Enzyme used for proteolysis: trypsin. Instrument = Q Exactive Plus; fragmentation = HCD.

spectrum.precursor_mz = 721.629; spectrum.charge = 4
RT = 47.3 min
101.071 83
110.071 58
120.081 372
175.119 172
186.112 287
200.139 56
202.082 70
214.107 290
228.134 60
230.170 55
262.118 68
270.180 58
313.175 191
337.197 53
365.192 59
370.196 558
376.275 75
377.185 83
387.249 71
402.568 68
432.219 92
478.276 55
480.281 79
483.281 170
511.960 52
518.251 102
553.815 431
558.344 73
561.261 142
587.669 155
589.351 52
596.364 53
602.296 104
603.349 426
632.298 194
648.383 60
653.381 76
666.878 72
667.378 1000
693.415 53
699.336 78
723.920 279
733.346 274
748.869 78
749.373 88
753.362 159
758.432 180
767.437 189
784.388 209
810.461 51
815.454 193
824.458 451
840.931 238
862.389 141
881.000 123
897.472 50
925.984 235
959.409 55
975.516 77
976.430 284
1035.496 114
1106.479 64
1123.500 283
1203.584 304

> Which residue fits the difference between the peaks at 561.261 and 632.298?
They sit 71.037 apart, and that matches alanine (A) (residue mass 71.037).

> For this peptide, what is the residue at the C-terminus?
Arginine, R.

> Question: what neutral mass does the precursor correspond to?
Take the m/z, subtract 1.00728, multiply what remains by 4, and you get 2882.487 Da.

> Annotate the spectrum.
175.119 y1 +R, 432.219 y3 +QE, 561.261 y4 +E, 632.298 y5 +A, 733.346 y6 +T, 862.389 y7 +E, 976.430 y8 +N, 1123.500 y9 +F, 387.249 b3(2+) +[TMT6plex]-AK[TMT6plex]D, 480.281 b5(2+) +EG, 553.815 b6(2+) +F, 603.349 b7(2+) +V, 667.378 b8(2+) +Q, 723.920 b9(2+) +I, 767.437 b10(2+) +S, 824.458 b11(2+) +N, 881.000 b12(2+) +I, 959.409 y8-NH3, 1106.479 y9-NH3, 758.432 b10-H2O(2+), 815.454 b11-H2O(2+), 200.139 VQ-CO internal, 202.082 SN internal, 228.134 VQ internal, 262.118 FN internal, 101.071 Imm-Q, 120.081 Imm-F, 230.170 intact tag

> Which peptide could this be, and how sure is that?
[TMT6plex]-AK[TMT6plex]DEGFVQISNIFNETAEQER (prob. 0.99)

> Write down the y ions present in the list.
y1, y3, y4, y5, y6, y7, y8 and y9.

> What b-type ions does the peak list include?
b3, b5, b6, b7, b8, b9, b10, b11 and b12.

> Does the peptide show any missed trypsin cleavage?
1: after K2.